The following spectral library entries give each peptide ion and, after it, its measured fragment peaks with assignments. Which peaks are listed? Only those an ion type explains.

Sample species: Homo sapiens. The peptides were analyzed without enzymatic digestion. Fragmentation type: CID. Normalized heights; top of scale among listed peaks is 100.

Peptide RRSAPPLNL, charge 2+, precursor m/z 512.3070
229.12	8	y(2)-17
246.14	8	y(2)
276.16	8	b(5)-17^2
296.18	6	b(2)-17
313.21	10	b(2)
324.68	18	b(6)-17^2
333.20	14	b(6)^2
381.22	9	b(7)-17^2
389.74	26	b(7)^2
422.24	13	internal PPLN
438.25	39	b(8)-17^2
443.28	7	a(4)
446.76	73	b(8)^2
453.27	6	b(4)-18
454.25	54	b(4)-17
471.28	29	b(4)
536.31	7	y(5)-17
551.30	16	b(5)-17
553.33	100	y(5)
624.38	12	y(6)
761.44	56	b(7)-17
778.47	7	b(7)
Conf.: 99%

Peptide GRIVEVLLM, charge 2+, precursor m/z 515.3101
150.06	5	y(1)
185.17	2	internal IV-28
199.18	1	internal LL-28
213.16	3	internal IV
227.18	4	internal LL
263.14	18	y(2)
376.23	11	y(3)
384.24	12	b(7)^2
426.28	2	b(4)
431.78	2	b(8)-18^2
440.78	100	b(8)^2
475.30	3	y(4)
555.32	4	b(5)
604.34	2	y(5)
654.39	22	b(6)
767.48	48	b(7)
880.56	66	b(8)
Conf.: 99%

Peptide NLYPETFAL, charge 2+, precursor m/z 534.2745
200.14	4	a(2)
203.14	10	y(2)
219.11	3	internal FA
228.13	6	b(2)
350.21	12	y(3)
363.20	3	a(3)
391.20	68	b(3)
451.26	9	y(4)
488.25	2	b(4)
503.25	2	internal LYPE
580.30	2	y(5)
617.29	17	b(5)
659.34	3	y(6)-18
677.35	100	y(6)
700.33	2	b(6)-18
718.34	20	b(6)
822.41	6	y(7)-18
840.41	10	y(7)
847.40	2	b(7)-18
848.38	3	b(7)-17
865.41	45	b(7)
918.43	3	b(8)-18
919.42	16	b(8)-17
936.45	85	b(8)
Conf.: 99%